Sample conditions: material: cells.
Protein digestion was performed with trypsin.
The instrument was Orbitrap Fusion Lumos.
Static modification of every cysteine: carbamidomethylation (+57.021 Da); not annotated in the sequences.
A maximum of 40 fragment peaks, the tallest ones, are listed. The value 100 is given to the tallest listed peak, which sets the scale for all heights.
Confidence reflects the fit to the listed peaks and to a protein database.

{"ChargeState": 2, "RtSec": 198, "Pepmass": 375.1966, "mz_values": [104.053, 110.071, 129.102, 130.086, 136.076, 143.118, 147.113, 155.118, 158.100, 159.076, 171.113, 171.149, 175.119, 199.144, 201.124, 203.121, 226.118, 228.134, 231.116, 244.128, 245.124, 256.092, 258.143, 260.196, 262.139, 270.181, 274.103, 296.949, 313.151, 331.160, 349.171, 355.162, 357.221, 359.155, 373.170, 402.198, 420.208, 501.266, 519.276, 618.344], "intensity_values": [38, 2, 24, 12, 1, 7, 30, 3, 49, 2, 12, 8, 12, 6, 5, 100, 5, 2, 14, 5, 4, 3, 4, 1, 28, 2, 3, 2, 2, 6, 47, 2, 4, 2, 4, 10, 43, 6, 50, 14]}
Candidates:
#1 MVVASDK	0.99
Modified residues: none
Theoretical neutral mass: 748.3789 Da
Precursor error: -0.4 ppm
Explained intensity: 84%
Cleavages seen: 6 of 6
Precursor neutral mass: 748.379 Da
Residues whose order the peaks leave open: none
What each peak is: immonium M 104.053; y1-H2O 129.102; y1-NH3 130.086; internal VA-CO 143.118; y1 147.113; internal AS 159.076; internal VA 171.113; internal VV-CO 171.149; internal VV 199.144; a2 203.121; b2 231.116; y2-H2O 244.128; internal ASD-H2O 256.092; internal VAS 258.143; y2 262.139; internal VVA 270.181; internal ASD 274.103; y3-H2O 331.160; y3 349.171; internal VASD 373.170; y4-H2O 402.198; y4 420.208; y5-H2O 501.266; y5 519.276; y6 618.344